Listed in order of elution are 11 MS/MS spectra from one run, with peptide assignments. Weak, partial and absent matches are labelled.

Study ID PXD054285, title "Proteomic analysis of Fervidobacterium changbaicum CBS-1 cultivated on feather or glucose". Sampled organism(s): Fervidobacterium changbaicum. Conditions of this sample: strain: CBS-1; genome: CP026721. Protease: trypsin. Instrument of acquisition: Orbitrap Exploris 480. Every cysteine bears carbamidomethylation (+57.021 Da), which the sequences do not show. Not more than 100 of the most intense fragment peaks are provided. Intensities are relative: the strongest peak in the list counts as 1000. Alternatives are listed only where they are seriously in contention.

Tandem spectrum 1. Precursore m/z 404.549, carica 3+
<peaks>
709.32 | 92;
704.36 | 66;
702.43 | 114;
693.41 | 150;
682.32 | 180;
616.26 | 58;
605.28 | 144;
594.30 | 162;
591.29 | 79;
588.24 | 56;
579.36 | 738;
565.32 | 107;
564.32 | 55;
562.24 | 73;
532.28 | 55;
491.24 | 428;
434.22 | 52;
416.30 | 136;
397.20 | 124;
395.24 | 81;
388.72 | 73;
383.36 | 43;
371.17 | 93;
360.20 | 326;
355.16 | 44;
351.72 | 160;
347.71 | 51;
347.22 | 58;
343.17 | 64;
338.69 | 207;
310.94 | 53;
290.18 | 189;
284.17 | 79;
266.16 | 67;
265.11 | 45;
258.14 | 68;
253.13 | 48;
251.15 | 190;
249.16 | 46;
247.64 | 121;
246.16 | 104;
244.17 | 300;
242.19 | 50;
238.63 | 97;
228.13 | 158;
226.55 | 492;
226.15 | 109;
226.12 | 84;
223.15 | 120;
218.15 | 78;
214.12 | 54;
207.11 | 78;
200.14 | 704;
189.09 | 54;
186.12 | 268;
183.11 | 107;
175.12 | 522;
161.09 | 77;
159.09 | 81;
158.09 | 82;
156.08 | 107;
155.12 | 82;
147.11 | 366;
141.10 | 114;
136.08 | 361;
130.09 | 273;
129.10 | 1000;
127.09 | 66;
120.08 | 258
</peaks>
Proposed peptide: HLKDLNMNAR
Estimated confidence: 98%
Alternatives: none
Explained intensity: 20% | Organism: Fervidobacterium changbaicum
Peak identities:
175.12  y1
491.24  y4
360.20  y3
251.15  b2
605.28  y5
247.64  b4^2
223.15  a2
246.16  y2
238.63  b4-H2O^2
158.09  y1-NH3
343.17  y3-NH3

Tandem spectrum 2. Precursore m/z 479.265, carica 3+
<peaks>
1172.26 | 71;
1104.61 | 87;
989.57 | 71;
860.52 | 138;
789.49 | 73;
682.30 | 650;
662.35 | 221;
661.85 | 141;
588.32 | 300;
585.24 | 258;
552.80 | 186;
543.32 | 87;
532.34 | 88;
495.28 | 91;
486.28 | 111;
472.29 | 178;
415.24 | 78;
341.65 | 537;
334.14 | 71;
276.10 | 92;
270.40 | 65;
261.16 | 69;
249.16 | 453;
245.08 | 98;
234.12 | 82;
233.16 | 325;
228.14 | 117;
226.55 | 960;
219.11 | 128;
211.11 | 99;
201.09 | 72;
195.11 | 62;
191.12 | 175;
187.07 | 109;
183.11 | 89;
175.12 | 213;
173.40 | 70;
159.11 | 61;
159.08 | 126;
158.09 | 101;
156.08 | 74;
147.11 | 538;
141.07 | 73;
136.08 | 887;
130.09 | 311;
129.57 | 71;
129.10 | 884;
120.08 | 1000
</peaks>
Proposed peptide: unknown

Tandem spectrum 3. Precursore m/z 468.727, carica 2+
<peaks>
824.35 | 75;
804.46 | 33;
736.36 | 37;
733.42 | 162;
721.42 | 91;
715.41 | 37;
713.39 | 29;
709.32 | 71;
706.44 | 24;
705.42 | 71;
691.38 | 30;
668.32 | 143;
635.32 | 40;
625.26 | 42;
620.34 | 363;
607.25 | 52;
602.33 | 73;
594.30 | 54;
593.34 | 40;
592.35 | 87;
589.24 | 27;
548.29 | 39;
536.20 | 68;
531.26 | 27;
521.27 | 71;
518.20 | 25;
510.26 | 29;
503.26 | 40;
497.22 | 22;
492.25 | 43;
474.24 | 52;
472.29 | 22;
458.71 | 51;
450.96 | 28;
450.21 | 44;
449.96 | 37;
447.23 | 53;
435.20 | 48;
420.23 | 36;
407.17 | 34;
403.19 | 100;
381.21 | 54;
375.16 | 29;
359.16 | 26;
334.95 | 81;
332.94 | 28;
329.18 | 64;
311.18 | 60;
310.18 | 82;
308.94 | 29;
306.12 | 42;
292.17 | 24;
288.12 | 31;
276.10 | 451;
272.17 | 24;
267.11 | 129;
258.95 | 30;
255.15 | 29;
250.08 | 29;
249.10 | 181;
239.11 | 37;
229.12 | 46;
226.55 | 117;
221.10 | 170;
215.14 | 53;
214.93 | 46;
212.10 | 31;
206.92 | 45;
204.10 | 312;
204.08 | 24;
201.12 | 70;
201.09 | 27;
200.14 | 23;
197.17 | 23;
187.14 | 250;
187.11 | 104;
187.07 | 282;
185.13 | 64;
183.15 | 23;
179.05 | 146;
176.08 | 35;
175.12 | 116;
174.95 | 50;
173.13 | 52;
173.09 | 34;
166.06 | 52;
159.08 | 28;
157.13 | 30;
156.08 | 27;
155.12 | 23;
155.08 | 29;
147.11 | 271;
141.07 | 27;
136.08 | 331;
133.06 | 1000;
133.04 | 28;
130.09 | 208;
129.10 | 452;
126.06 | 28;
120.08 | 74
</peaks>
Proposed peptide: EATSLMER
Estimated confidence: 55%
Alternatives: none
Peak identities:
175.12  y1
435.20  y3
635.32  y5
548.29  y4
736.36  y6
173.09  a2
531.26  y4-NH3
201.09  b2

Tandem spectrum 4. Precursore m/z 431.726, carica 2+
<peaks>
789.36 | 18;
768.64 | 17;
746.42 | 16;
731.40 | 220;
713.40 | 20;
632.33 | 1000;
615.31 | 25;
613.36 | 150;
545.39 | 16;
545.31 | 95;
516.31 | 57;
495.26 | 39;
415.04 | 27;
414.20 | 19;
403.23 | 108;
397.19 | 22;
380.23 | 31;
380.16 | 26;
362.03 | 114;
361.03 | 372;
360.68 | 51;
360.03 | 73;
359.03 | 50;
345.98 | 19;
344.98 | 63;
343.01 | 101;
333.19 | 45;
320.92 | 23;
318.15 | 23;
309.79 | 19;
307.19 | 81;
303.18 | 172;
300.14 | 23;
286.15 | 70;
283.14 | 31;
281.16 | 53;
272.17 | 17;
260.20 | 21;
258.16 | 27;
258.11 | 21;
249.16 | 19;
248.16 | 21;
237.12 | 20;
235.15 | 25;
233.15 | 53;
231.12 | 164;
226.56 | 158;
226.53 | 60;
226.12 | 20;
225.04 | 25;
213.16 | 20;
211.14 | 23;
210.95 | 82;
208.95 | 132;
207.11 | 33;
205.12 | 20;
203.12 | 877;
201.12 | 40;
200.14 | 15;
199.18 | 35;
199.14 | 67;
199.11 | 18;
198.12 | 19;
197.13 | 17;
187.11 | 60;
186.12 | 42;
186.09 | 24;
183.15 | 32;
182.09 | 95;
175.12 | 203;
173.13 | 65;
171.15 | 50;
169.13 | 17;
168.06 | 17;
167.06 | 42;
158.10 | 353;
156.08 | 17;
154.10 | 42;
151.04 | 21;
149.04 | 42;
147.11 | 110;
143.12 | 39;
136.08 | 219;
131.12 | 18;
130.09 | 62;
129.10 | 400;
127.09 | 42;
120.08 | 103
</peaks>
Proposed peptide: MVSLEQR
Estimated confidence: 70%
Alternatives: none
Peak identities:
632.33  y5
203.12  a2
731.40  y6
175.12  y1
303.18  y2
231.12  b2
545.31  y4
286.15  y2-NH3
615.31  y5-NH3
318.15  b3
300.14  b3-H2O
713.40  y6-H2O

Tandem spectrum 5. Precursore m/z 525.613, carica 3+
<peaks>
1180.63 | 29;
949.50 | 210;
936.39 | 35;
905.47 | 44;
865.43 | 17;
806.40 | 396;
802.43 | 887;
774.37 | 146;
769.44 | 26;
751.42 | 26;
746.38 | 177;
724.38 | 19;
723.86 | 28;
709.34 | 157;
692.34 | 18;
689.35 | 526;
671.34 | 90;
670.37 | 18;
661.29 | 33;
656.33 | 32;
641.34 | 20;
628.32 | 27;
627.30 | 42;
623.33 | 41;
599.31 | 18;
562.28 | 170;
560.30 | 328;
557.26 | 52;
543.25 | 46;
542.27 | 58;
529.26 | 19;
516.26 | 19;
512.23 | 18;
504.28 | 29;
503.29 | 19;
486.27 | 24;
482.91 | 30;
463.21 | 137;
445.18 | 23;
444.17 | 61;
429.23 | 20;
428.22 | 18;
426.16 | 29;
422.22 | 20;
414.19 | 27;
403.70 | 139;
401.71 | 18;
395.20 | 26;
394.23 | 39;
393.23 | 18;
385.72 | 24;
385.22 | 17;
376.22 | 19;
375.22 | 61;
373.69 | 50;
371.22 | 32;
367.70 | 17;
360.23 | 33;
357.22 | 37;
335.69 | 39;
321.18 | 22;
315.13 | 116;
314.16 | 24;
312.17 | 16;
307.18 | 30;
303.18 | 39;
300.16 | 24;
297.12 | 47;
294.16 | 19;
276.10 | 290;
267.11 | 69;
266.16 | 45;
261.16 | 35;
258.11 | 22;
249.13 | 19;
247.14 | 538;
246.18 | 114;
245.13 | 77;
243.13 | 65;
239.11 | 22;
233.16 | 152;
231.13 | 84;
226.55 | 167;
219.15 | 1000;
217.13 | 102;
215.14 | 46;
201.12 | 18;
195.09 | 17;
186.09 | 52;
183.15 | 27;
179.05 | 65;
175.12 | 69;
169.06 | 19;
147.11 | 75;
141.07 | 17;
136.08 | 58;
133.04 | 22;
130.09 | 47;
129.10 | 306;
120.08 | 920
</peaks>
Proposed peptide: unassigned
Seems to contain ions of: VFIEGQEVK/2 at m/z 524.79, with y1 147.11, y2 246.18, b2 247.14, b3 360.23, y3 375.22, y4 503.29, y5 560.30, y6 689.35, y7 802.43, y8 949.50

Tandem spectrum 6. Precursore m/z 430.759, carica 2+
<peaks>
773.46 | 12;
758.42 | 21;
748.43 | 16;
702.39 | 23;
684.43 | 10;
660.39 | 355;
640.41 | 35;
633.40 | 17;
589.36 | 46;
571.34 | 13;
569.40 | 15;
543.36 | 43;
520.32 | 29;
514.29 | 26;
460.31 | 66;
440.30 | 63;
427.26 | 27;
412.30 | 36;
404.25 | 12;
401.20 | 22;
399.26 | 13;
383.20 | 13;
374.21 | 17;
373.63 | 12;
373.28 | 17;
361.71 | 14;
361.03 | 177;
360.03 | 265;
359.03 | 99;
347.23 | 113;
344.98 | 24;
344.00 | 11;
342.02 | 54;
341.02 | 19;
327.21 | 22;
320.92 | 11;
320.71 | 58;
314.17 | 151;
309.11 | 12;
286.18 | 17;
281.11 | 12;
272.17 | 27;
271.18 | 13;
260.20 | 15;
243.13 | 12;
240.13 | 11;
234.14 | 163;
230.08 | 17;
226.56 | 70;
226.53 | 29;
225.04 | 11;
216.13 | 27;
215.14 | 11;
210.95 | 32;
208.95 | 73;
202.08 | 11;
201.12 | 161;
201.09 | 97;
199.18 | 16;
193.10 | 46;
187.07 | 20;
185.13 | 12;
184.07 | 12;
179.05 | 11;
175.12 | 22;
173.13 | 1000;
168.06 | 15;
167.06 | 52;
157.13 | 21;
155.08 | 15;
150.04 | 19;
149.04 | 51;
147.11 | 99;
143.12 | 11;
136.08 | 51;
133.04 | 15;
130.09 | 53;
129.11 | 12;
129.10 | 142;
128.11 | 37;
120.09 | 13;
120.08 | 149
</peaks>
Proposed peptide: SIAEILSK
Estimated confidence: 90%
Alternatives: none
Explained intensity: 56% | Organism: Fervidobacterium changbaicum
Peak identities:
173.13  a2
660.39  y6
234.14  y2
201.12  b2
314.17  int. IAE
129.10  y1-H2O
347.23  y3
147.11  y1
201.09  int. AE
460.31  y4
130.09  y1-NH3
589.36  y5
427.26  int. IAEI
216.13  y2-H2O
514.29  b5
401.20  b4
157.13  int. IA-CO
286.18  y5-H2O^2
571.34  y5-H2O
185.13  int. IA
243.13  int. EI
215.14  int. EI-CO
Likely interfering peptide: RIGLFDALKEK/3 at m/z 430.59, with b3 327.21, y3 404.25, b4 440.30, b6 702.39

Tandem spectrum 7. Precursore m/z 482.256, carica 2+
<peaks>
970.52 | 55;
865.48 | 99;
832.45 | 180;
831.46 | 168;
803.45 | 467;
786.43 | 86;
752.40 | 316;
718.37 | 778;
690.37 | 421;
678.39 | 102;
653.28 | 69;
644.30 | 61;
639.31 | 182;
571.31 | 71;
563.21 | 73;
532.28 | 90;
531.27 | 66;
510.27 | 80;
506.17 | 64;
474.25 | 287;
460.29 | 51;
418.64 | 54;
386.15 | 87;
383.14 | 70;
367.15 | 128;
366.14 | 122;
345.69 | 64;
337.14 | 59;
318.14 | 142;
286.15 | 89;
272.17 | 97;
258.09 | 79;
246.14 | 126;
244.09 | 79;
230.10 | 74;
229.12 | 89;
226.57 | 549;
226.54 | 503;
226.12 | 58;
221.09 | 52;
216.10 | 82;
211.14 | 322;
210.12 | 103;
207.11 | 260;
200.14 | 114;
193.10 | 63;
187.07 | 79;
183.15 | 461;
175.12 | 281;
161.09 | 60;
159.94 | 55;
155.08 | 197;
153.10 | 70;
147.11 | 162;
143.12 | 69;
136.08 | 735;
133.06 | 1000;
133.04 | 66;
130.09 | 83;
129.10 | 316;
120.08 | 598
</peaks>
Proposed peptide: unassigned

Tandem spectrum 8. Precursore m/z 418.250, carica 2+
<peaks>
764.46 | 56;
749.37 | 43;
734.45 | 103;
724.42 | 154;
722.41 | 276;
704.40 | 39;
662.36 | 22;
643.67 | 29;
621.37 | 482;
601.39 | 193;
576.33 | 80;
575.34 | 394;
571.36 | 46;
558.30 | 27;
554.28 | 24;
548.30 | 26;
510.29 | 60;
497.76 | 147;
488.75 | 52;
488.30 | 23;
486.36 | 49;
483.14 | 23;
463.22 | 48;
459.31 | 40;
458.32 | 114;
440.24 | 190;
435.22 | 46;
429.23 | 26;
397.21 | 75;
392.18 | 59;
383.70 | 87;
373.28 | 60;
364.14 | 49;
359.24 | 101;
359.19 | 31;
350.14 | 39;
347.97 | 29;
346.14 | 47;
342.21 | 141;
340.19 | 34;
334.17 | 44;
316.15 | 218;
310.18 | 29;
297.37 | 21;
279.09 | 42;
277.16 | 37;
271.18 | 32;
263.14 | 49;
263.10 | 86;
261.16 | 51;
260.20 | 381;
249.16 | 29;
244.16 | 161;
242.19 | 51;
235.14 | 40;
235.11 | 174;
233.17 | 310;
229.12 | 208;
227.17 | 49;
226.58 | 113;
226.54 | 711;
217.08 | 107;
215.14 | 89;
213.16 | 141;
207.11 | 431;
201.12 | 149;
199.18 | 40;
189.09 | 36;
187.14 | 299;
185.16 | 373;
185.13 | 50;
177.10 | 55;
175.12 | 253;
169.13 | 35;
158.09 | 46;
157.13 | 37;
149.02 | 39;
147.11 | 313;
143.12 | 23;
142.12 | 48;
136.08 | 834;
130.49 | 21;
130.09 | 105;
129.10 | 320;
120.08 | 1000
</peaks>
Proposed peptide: AYDIILK
Estimated confidence: 90%
Alternatives: none
Explained intensity: 28% | Organism: Fervidobacterium changbaicum
Peak identities:
136.08  Imm-Y
207.11  a2
260.20  y2
129.10  y1-H2O
147.11  y1
601.39  y5
235.11  b2
130.09  y1-NH3
373.28  y3
392.18  int. YDI
764.46  y6
242.19  y2-H2O
486.36  y4
463.22  b4
435.22  a4
350.14  b3
558.30  b5-H2O

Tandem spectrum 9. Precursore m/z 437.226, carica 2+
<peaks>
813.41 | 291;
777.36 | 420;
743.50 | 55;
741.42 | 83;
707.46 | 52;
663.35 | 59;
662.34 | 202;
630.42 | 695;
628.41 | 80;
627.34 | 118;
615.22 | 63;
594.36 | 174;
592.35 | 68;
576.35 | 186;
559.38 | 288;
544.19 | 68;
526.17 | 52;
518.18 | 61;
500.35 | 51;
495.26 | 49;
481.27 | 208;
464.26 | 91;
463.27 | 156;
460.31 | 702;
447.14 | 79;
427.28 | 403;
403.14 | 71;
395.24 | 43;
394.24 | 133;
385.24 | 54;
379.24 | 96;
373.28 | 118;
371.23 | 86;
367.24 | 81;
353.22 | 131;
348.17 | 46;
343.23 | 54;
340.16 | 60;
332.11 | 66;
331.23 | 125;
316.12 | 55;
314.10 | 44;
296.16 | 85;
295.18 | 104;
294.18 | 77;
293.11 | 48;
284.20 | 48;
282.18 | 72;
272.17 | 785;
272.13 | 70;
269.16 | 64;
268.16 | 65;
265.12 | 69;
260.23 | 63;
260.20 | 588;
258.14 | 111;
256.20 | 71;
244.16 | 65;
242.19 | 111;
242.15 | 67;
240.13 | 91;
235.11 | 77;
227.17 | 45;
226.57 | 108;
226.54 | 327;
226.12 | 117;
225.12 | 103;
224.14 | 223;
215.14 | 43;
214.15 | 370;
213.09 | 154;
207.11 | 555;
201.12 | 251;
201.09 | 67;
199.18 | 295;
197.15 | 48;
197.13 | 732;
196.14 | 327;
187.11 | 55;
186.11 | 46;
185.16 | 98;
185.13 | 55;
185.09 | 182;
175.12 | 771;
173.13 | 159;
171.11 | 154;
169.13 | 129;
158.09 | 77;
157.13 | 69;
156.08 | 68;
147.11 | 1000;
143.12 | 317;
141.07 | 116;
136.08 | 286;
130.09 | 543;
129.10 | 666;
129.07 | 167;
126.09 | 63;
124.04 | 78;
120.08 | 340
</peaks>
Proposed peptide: unknown

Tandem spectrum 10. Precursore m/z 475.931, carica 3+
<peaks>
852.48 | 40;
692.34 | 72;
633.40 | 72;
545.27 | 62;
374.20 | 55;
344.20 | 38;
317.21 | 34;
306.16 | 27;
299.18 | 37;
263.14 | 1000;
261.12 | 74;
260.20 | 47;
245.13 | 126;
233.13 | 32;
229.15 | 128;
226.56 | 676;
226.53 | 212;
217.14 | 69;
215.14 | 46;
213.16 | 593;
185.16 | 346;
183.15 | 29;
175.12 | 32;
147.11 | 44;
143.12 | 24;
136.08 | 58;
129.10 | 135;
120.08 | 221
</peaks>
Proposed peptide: unidentified

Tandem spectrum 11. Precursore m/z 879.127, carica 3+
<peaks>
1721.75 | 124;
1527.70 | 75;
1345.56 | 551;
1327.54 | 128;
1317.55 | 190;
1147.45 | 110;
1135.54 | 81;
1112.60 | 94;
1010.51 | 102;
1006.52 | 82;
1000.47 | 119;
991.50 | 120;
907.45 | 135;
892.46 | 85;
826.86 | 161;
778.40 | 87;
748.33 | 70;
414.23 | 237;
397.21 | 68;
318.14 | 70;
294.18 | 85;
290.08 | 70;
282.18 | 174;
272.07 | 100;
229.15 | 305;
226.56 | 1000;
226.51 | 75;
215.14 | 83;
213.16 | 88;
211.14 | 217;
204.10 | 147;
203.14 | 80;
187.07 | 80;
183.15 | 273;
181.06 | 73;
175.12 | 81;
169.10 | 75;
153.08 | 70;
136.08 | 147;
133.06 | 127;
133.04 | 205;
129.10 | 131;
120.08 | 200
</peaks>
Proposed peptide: LVQMYKEVIDPAIEVEGDNVVFK
Estimated confidence: 90%
Alternatives: none
Explained intensity: 17% | Organism: Fervidobacterium changbaicum
Peak identities:
120.08  Imm-F
136.08  Imm-Y
907.45  y8
129.10  y1-H2O
213.16  b2
778.40  y7
294.18  y2
892.46  b7
1006.52  y9
1135.54  y10